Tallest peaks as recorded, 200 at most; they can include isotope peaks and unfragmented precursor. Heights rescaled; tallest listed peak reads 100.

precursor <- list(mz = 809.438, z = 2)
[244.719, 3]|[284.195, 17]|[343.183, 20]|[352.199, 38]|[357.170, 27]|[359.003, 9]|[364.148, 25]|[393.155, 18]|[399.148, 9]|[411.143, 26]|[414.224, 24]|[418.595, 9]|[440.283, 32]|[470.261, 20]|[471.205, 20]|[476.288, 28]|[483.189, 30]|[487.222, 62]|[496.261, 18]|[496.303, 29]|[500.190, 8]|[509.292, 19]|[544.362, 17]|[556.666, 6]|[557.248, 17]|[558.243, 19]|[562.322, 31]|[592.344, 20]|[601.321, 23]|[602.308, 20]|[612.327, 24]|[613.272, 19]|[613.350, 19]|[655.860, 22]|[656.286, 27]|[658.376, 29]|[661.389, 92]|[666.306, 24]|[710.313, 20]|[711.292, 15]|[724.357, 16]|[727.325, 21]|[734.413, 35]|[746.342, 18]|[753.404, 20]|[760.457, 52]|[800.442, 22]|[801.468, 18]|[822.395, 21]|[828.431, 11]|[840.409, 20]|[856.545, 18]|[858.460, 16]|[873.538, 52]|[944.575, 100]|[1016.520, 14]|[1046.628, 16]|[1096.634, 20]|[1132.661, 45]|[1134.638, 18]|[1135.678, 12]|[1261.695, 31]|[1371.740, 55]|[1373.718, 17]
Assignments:
y6	562.32
y7	661.39
y8	760.46
y9	873.54
y10	944.58
y12	1132.66
y13	1261.70
y14-H2O	1371.74
b6-H2O	656.29
b7-H2O	727.33
b8-H2O	840.41
precursor-H2O++	800.44
internal ALV	284.20
Leading candidate: DIQESTALVVSTGAVK
Chance of being right: 90%
Mods: none; Formula: C69H120N18O26; Calculated mass: 1616.8621 Da; From protein: Maestro heat-like repeat-containing protein family member 2B (Mroh2b, Q7M6Y6); Taxon: Mus musculus; Measured neutral mass: 1616.861 Da; Order taken from the database: D1-Q3, S5-T6, S11-K16

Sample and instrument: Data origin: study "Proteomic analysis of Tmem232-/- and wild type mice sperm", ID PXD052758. Species: Mus musculus. Protein cleavage by trypsin. Acquisition was done on timsTOF Pro. Fragments with a clear isotope pattern were recalculated as singly charged ions.